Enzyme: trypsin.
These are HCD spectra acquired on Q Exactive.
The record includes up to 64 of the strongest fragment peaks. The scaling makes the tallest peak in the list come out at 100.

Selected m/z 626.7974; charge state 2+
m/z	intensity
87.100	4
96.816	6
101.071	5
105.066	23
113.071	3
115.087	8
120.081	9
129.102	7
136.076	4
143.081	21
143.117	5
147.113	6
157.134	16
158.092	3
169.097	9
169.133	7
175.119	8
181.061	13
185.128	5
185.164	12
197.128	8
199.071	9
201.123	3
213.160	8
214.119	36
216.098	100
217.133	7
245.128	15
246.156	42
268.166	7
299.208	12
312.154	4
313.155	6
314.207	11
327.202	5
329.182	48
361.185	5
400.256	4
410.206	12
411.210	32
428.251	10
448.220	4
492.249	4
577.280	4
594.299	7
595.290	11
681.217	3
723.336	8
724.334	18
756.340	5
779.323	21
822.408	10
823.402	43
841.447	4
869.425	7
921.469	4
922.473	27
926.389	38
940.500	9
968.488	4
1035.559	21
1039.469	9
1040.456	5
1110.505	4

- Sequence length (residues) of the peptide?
  Residues: 12.

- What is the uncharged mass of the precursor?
  Applying (m/z − 1.00728) × 2 yields 1251.580 Da.

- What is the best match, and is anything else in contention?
  AAAIFGDDDMVK
Probability correct: 99%

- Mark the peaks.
  115.087: a2, 120.081: immonium F, 129.102: y1-H2O, 143.081: b2, 147.113: y1, 214.119: b3, 299.208: a4, 327.202: b4, 492.249: y4, 779.323: y7, 926.389: y8, 1039.469: y9, 1110.505: y10
Likely also present: SQLVVEFSNAR/2 at m/z 625.33, with 175.119: y1, 216.098: b2, 246.156: y2, 329.182: b3, 428.251: b4, 594.299: y5, 822.408: y7